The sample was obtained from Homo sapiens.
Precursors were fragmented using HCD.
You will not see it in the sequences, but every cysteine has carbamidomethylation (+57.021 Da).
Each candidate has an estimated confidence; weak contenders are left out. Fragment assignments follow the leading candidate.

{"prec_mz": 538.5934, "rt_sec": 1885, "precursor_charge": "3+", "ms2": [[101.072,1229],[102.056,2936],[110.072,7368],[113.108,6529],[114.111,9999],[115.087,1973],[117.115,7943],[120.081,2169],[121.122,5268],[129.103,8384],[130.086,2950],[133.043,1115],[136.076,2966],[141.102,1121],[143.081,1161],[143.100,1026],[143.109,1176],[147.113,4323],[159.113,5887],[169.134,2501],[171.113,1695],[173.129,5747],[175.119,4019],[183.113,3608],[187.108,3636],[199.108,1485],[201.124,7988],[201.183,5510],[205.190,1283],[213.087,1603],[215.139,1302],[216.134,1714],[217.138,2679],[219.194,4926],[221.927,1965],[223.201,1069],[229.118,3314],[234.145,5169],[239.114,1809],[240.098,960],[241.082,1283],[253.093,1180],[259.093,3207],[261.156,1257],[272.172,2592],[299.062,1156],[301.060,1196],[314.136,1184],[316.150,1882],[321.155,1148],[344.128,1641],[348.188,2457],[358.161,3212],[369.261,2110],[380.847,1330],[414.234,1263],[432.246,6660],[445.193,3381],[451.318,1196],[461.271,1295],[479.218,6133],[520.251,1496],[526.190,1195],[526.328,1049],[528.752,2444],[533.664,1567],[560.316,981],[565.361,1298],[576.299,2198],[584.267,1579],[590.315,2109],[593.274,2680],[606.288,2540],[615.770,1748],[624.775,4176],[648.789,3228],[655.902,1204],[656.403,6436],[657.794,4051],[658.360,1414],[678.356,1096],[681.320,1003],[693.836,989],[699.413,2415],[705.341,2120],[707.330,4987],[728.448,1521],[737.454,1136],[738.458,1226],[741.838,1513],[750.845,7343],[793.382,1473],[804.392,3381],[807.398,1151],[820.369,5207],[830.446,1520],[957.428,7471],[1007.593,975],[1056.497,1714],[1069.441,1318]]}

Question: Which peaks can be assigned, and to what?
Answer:
m/z 147.113: y1
m/z 234.145: y2
m/z 432.246: y4
m/z 590.315: y6
m/z 705.341: y7
m/z 820.369: y8
m/z 957.428: y9
m/z 479.218: y9(2+)
m/z 1056.497: y10
m/z 528.752: y10(2+)
m/z 593.274: y11(2+)
m/z 657.794: y12(2+)
m/z 707.330: y13(2+)
m/z 750.845: y14(2+)
m/z 201.124: b2
m/z 129.103: y1-H2O
m/z 130.086: y1-NH3
m/z 216.134: y2-H2O
m/z 414.234: y4-H2O
m/z 584.267: y11-H2O(2+)
m/z 648.789: y12-H2O(2+)
m/z 741.838: y14-H2O(2+)
m/z 183.113: b2-H2O
m/z 173.129: a2
m/z 316.150: int(SVE)
m/z 358.161: int(VEE)
m/z 445.193: int(SVEE)
m/z 102.056: immonium E
m/z 110.072: immonium H

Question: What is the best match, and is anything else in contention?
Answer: ISVEEVHDDGTPTSK
Reliability: 0.99

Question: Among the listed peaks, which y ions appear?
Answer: y1, y2, y4, y6, y7, y8, y9, y10, y11, y12, y13 and y14.

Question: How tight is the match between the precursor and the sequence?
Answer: Theoretical m/z = 538.5933, thus error = +0.2 ppm.

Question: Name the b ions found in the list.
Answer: b2.